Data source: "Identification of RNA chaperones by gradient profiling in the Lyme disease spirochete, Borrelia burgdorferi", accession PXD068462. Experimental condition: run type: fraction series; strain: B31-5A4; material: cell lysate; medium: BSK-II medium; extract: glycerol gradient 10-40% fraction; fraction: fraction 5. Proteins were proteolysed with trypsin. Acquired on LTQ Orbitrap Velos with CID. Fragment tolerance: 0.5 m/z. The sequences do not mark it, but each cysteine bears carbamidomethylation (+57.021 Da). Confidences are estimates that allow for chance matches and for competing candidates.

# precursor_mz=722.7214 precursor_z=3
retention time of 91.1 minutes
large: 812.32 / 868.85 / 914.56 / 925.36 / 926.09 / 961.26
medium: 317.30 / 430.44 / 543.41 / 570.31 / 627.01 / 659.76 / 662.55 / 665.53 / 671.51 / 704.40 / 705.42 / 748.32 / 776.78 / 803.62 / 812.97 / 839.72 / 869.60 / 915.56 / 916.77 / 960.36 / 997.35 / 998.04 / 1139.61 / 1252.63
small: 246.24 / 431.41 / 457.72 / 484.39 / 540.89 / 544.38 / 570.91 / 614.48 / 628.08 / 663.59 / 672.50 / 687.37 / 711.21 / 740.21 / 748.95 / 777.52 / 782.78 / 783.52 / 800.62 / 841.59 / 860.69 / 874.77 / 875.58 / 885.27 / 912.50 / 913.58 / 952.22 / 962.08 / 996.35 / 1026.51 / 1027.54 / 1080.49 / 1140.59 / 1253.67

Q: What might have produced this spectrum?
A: ATPGASGADLANLINEGALIAAR
Match confidence: confident

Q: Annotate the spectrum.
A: 246.24 y2; 317.30 y3; 430.44 y4; 431.41 y4 13C; 543.41 y5; 544.38 y5 13C; 570.31 b13^2; 614.48 y6; 627.01 b14^2; 671.51 y7; 672.50 y7 13C; 748.32 b16^2; 783.52 y8-NH3; 800.62 y8; 803.62 b18-H2O^2; 812.32 b18^2; 841.59 y17^2 or b10; 868.85 b19^2; 885.27 y18^2; 912.50 b11; 913.58 b11 13C; 914.56 y9; 915.56 y9 13C; 916.77 b20-H2O^2; 925.36 b20^2; 952.22 b21-H2O^2; 961.26 b21^2; 1026.51 b12; 1027.54 y10; 1139.61 b13; 1140.59 b13 13C; 1252.63 b14; 1253.67 b14 13C

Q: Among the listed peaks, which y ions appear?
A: y2, y3, y4, y5, y6, y7, y8, y9, y10 and y18.

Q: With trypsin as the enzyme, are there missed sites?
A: The peptide contains none.

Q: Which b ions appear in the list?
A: b11, b12, b13, b14, b16, b18, b19, b20 and b21.